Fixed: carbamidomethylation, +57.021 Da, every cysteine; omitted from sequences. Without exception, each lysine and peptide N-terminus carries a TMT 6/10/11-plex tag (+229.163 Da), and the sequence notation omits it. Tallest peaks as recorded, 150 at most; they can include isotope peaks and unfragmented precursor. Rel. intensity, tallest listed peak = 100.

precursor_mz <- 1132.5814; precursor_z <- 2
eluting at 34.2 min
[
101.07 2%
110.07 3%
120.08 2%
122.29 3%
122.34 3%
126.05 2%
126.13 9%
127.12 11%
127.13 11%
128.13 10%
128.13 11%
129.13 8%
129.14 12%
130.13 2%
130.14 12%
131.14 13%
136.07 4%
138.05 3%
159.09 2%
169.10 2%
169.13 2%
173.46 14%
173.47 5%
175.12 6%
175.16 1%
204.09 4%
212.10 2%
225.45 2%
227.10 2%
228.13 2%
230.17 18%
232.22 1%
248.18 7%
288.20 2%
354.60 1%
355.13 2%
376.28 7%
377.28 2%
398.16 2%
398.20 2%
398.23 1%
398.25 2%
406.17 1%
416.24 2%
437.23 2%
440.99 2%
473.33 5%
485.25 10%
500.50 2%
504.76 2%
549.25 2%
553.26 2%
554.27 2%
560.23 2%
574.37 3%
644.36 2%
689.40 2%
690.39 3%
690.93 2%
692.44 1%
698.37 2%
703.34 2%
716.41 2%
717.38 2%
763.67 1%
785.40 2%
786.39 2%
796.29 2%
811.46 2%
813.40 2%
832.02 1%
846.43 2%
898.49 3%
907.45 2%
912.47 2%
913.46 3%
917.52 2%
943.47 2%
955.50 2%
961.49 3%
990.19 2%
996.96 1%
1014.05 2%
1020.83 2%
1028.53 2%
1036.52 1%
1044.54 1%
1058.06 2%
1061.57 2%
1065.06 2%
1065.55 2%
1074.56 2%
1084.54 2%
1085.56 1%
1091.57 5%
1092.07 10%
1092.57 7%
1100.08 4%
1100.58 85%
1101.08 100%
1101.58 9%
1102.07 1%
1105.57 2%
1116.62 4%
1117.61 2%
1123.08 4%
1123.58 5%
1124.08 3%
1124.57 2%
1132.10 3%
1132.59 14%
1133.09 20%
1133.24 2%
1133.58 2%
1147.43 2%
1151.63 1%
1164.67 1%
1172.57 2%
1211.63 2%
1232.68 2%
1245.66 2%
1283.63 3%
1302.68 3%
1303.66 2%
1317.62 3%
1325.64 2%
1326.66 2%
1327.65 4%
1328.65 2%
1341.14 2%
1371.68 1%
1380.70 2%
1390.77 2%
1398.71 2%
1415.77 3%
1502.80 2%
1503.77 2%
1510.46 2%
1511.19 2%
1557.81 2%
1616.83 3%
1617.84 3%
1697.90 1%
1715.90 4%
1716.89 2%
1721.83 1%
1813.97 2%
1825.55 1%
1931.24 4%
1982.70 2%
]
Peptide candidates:
  M[+15.9949]GDVNSLGEAQNIAMSLLR, probability 0.90
Modifications: oxidation on M1 | Formula: C91[13C]4H163N26[15N]O32S2 | Monoisotopic mass: 2263.1503 Da | Share of listed intensity explained: 61% | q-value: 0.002 | Protein match: J domain-containing protein (CTHT_0070140, G0SHI5) | Residues: 546-564 | Taxon: Chaetomium thermophilum | Measured neutral mass: 2263.148 Da
Labelled peaks:
ion	m/z
y1+	175.12
y2+	288.20
y6+	690.39
y8+	917.52
y10+	1116.62
y11+	1245.66
y12+	1302.68
y13+	1415.77
y14+	1502.80
y15+	1616.83
y16+	1715.90
b3+	549.25
y16-H2O+	1697.90
y17-NH3++	907.45
b3-CH4SO+	485.25
b5-CH4SO+	698.37
b6-CH4SO+	785.40
b7-CH4SO+	898.49
b8-CH4SO+	955.50
b9-CH4SO+	1084.54
precursor-CH4SO++	1100.58
precursor++	1132.59
imm Q	101.07
cleaved tag	230.17
reporter	126.13
reporter	127.12
reporter	127.13
reporter	128.13
reporter	128.13
reporter	129.13
reporter	129.14
reporter	130.13
reporter	130.14
reporter	131.14
precursor-CH4SO++ isotope	1101.08
precursor-CH4SO++ 2nd isotope	1101.58
precursor++ isotope	1133.09
precursor++ 2nd isotope	1133.58
y15+ isotope	1617.84
y16+ isotope	1716.89

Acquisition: The sample was sourced from Thermochaetoides thermophila. The digestion used trypsin. Mass spectrometer: Q Exactive Plus. Fragmentation method: HCD.